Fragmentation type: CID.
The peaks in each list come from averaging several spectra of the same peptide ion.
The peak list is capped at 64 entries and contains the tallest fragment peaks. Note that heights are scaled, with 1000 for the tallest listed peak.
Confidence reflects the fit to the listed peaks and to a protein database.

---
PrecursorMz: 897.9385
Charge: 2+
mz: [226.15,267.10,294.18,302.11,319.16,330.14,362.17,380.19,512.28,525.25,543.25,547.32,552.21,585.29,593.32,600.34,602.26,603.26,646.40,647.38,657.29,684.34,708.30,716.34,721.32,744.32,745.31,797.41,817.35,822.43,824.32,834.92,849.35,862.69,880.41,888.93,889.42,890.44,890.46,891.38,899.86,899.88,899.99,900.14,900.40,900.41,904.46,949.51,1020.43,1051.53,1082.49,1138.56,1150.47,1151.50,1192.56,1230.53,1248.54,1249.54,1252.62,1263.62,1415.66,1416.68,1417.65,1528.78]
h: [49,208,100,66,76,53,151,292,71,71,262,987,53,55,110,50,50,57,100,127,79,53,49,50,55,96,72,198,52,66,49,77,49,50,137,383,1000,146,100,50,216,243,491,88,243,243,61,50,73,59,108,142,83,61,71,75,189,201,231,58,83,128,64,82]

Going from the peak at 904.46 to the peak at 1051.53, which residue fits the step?
The residue matching the gap of 147.07 is phenylalanine (F), residue mass 147.07.

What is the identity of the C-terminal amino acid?
Lysine (K)

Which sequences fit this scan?
EHLYNSFEEVPGVFK (99%)

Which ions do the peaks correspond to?
294.18 y2, 547.32 y5, 646.40 y6, 904.46 y8, 1051.53 y9, 1138.56 y10, 1252.62 y11, 1415.66 y12, 1528.78 y13, 267.10 b2, 380.19 b3, 543.25 b4, 657.29 b5, 744.32 b6, 891.38 b7, 1020.43 b8, 1248.54 b10, 362.17 b3-H2O, 525.25 b4-H2O, 1230.53 b10-H2O, 716.34 a6, 888.93 parent-H2O²⁺, 889.42 parent-NH3²⁺, 1249.54 b10 13C, 1416.68 y12 13C

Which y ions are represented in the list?
y2, y5, y6, y8, y9, y10, y11, y12 and y13.